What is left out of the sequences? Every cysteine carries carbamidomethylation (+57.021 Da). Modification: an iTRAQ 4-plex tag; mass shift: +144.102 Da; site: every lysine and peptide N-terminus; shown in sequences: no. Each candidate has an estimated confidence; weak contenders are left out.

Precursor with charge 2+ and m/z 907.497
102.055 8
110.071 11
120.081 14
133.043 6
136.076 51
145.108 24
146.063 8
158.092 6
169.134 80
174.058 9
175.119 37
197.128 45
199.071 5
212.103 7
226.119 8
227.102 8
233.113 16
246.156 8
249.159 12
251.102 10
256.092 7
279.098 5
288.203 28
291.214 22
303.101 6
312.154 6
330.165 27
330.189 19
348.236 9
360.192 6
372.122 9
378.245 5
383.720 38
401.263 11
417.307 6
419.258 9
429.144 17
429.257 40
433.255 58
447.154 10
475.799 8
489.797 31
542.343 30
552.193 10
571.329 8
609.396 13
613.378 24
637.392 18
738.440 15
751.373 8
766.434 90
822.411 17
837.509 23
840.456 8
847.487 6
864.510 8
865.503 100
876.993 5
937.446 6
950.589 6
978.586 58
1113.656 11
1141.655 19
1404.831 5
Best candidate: KGYEVIYLTEPVD (confidence 99%)
Modifications: only the fixed ones | Explained intensity: 43% | Backbone bonds with an ion: 8 of 12 | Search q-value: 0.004 | Protein match: Endoplasmin (Hsp90b1, P08113) | Species: Mus musculus | Measured neutral mass: 1812.979 Da | Termini: one end was not made by the enzyme | Order taken from the database: G2-Y3, L8-E10, V12-D13
Labelled peaks: 233.113 is y2 +VD | 330.165 is y3 +P | 417.307 is b1 +K | 637.392 is b3 +GY | 766.434 is b4 +E | 865.503 is b5 +V | 978.586 is b6 +I | 489.797 is b6 2+ | 1141.655 is b7 +Y | 571.329 is b7 2+ | 312.154 is y3-H2O | 847.487 is b5-H2O | 609.396 is a3 | 738.440 is a4 | 837.509 is a5 | 950.589 is a6 | 1113.656 is a7 | 102.055 is immonium E | 136.076 is immonium Y | 145.108 is whole tag

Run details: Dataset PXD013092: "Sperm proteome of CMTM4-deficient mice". Species: Mus musculus. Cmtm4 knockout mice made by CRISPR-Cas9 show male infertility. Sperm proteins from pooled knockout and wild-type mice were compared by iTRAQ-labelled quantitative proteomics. Recorded for this sample: material: sperm; itraq mix: Cmtm4 knockout and wild type. Proteolytic enzyme: trypsin. The data come from Q Exactive.